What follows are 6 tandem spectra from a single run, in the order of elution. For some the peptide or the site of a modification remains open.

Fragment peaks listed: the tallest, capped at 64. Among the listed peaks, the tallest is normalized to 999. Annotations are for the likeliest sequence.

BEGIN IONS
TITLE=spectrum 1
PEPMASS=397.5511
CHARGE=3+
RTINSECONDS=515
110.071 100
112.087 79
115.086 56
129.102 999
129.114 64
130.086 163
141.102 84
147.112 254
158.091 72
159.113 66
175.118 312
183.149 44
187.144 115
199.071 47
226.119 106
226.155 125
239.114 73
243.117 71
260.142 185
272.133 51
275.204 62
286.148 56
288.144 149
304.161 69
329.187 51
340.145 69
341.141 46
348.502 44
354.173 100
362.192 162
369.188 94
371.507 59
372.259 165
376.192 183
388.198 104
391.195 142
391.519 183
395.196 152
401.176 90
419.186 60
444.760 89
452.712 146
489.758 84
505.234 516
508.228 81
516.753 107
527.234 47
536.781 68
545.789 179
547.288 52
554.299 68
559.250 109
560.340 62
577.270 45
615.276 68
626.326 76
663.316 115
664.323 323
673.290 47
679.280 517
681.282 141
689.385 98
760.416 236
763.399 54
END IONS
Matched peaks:
m/z 147.112: y(1) +K
m/z 275.204: y(2) +K
m/z 372.259: y(3) +P
m/z 560.340: y(5) +ST
m/z 689.385: y(6) +E
m/z 760.416: y(7) +A
m/z 444.760: y(8)²⁺ +K
m/z 545.789: y(10)²⁺ +SD
m/z 129.102: y(1)-H2O
m/z 130.086: y(1)-NH3
m/z 536.781: y(10)-H2O²⁺
m/z 159.113: a(2)
Match: VSDKAESTPKK via the M+1 peak, very high
Modifications: none
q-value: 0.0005
Neutral mass: 1189.631 Da (M+1 peak)

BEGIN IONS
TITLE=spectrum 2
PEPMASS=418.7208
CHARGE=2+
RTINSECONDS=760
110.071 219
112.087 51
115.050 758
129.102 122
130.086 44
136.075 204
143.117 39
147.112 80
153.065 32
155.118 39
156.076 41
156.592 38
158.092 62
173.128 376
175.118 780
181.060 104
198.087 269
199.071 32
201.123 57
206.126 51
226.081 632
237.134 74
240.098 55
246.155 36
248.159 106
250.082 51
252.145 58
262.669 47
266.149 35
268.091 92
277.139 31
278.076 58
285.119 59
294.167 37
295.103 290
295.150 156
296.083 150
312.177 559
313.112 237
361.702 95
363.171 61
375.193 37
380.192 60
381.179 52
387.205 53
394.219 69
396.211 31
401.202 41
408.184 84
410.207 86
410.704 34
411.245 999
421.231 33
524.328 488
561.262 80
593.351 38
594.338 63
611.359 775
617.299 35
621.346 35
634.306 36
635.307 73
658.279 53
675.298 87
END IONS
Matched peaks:
m/z 175.118: y(1) +R
m/z 312.177: y(2) +H
m/z 411.245: y(3) +V
m/z 524.328: y(4) +L
m/z 262.669: y(4)²⁺
m/z 361.702: y(6)²⁺ +S[Dehydrated]E
m/z 313.112: b(3) +NS[Dehydrated]E
m/z 158.092: y(1)-NH3
m/z 294.167: y(2)-H2O
m/z 295.150: y(2)-NH3
m/z 394.219: y(3)-NH3
m/z 295.103: b(3)-H2O
m/z 296.083: b(3)-NH3
m/z 408.184: b(4)-H2O
m/z 156.076: a(2)
m/z 285.119: a(3)
m/z 410.207: prec-NH3²⁺
m/z 181.060: int. S[Dehydrated]E-H2O
m/z 199.071: int. S[Dehydrated]E
m/z 237.134: int. VH
m/z 110.071: Imm-H
m/z 112.087: Imm-R-NH3
Match: NS[Dehydrated]ELVHR, low; else NSE[Dehydrated]LVHR, very low
The site of the modification is ambiguous.
Neutral mass: 835.427 Da

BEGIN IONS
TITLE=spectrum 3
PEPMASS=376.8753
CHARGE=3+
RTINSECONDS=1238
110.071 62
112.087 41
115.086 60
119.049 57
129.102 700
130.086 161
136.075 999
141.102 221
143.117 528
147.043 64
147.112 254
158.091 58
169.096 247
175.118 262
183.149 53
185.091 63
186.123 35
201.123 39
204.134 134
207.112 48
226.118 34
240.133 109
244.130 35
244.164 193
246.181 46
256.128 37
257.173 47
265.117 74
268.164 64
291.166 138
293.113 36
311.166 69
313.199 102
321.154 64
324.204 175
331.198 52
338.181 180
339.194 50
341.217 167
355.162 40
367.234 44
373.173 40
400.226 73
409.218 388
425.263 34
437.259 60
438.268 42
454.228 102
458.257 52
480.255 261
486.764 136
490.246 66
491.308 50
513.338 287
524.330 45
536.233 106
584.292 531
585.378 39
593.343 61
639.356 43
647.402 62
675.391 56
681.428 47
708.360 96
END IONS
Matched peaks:
m/z 147.112: y(1) +K
m/z 204.134: y(2) +G
m/z 291.166: y(3) +S
m/z 454.228: y(4) +Y
m/z 486.764: y(9)²⁺
m/z 313.199: b(3) +GVR
m/z 675.391: b(7)
m/z 130.086: y(1)-NH3
m/z 186.123: y(2)-H2O
m/z 129.102: a(2)
m/z 112.087: Imm-R-NH3
m/z 136.075: Imm-Y
Match: GVRPPS[Dehydrated]VYSGK, high
Modifications: dehydration on S6
Mass error: -4.1 ppm
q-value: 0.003
Neutral mass: 1127.604 Da

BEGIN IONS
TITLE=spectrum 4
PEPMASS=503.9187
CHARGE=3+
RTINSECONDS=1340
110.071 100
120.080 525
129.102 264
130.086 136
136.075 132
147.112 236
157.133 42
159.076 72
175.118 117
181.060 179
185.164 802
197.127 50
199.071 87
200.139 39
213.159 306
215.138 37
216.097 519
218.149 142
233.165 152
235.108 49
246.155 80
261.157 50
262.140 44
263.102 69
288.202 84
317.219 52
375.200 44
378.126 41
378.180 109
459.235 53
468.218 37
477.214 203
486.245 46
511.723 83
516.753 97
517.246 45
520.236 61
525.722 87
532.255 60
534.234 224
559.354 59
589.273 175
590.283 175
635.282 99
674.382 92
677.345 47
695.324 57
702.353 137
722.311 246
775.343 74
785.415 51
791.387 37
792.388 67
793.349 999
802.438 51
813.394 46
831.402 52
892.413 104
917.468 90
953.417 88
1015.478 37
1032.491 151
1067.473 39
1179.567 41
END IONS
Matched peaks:
m/z 147.112: y(1) +K
m/z 218.149: y(2) +A
m/z 317.219: y(3) +V
m/z 559.354: y(5) +NK
m/z 674.382: y(6) +D
m/z 802.438: y(7) +Q
m/z 917.468: y(8) +D
m/z 459.235: y(8)²⁺
m/z 1032.491: y(9) +D
m/z 516.753: y(9)²⁺
m/z 1179.567: y(10) +F
m/z 590.283: y(10)²⁺
m/z 216.097: b(2) +SQ
m/z 129.102: y(1)-H2O
m/z 130.086: y(1)-NH3
m/z 200.139: y(2)-H2O
m/z 785.415: y(7)-NH3
m/z 199.071: b(2)-NH3
m/z 378.126: int. FDD
m/z 120.080: Imm-F
Match: SQIFDDQDNKVAK via the M+2 peak, very high
Modifications: none
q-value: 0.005
Neutral mass: 1508.734 Da (M+2 peak)

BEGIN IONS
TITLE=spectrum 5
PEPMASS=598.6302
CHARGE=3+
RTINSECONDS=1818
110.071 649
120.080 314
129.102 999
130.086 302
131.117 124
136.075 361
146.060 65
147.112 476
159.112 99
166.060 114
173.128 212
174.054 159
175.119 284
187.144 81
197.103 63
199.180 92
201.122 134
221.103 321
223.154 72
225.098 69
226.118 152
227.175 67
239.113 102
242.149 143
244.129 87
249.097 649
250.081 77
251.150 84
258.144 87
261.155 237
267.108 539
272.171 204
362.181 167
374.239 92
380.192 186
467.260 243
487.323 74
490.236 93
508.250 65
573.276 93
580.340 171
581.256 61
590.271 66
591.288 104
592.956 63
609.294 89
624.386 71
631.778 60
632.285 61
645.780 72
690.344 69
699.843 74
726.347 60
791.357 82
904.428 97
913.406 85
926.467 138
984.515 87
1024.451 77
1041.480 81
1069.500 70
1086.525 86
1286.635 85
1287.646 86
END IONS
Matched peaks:
m/z 147.112: y(1) +K
m/z 261.155: y(2) +N
m/z 374.239: y(3) +I
m/z 487.323: y(4) +L
m/z 624.386: y(5) +H
m/z 1086.525: y(8) +W[Dioxidation]ED
m/z 1286.635: y(10) +TV
m/z 267.108: b(2) +EH
m/z 380.192: b(3) +L
m/z 508.250: b(4) +Q
m/z 609.294: b(5) +T
m/z 129.102: y(1)-H2O
m/z 130.086: y(1)-NH3
m/z 244.129: y(2)-NH3
m/z 1069.500: y(8)-NH3
m/z 249.097: b(2)-H2O
m/z 362.181: b(3)-H2O
m/z 490.236: b(4)-H2O
m/z 591.288: b(5)-H2O
m/z 239.113: a(2)
m/z 592.956: prec-NH3³⁺
m/z 173.128: int. TV-CO
m/z 199.180: int. LI-CO
m/z 201.122: int. TV
m/z 223.154: int. HL-CO
m/z 227.175: int. LI
m/z 242.149: int. LQ
m/z 251.150: int. HL
m/z 110.071: Imm-H
m/z 1287.646: y(10)+i
Match: EHLQTVW[Dioxidation]EDHLINK, high
Modifications: dioxidation on W7
Mass error: -3.1 ppm
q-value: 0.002
Neutral mass: 1792.869 Da

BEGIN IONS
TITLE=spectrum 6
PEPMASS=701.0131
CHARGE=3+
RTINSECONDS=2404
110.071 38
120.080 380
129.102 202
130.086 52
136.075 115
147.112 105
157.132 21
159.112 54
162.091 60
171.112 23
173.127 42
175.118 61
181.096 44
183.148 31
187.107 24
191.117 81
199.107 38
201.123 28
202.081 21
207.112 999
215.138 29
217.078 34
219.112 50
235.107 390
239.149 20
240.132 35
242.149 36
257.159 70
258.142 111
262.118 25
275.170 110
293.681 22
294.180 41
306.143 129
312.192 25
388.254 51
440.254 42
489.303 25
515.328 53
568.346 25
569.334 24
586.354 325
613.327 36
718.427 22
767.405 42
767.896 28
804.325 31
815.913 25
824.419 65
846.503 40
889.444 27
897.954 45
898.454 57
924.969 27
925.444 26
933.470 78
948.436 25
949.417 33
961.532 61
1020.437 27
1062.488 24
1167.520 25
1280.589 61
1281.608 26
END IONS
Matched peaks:
m/z 147.112: y(1) +K
m/z 275.170: y(2) +Q
m/z 388.254: y(3) +I
m/z 489.303: y(4) +T
m/z 586.354: y(5) +P
m/z 293.681: y(5)²⁺
m/z 846.503: y(7) +FL
m/z 961.532: y(8) +D
m/z 824.419: y(14)²⁺
m/z 897.954: y(15)²⁺ +F
m/z 933.470: y(16)²⁺ +A
m/z 235.107: b(2) +SF
m/z 306.143: b(3) +A
m/z 129.102: y(1)-H2O
m/z 130.086: y(1)-NH3
m/z 257.159: y(2)-H2O
m/z 258.142: y(2)-NH3
m/z 568.346: y(5)-H2O
m/z 889.444: y(15)-NH3²⁺
m/z 207.112: a(2)
m/z 171.112: int. PT-CO
m/z 181.096: int. PT-H2O
m/z 191.117: int. FA-CO
m/z 199.107: int. PT
m/z 202.081: int. NS
m/z 215.138: int. TI
m/z 219.112: int. FA
m/z 242.149: int. IQ
m/z 262.118: int. FN
m/z 294.180: int. LPT-H2O
m/z 312.192: int. LPT
m/z 120.080: Imm-F
m/z 898.454: y(15)²⁺+i
Match: SFAFNSENNKDFLPTIQK via the M+1 peak, very high
Modifications: none
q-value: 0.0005
Neutral mass: 2100.017 Da (M+1 peak)

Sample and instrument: The sample was digested using trypsin. MS instrument: Orbitrap Exploris 480 | fragmentation: HCD.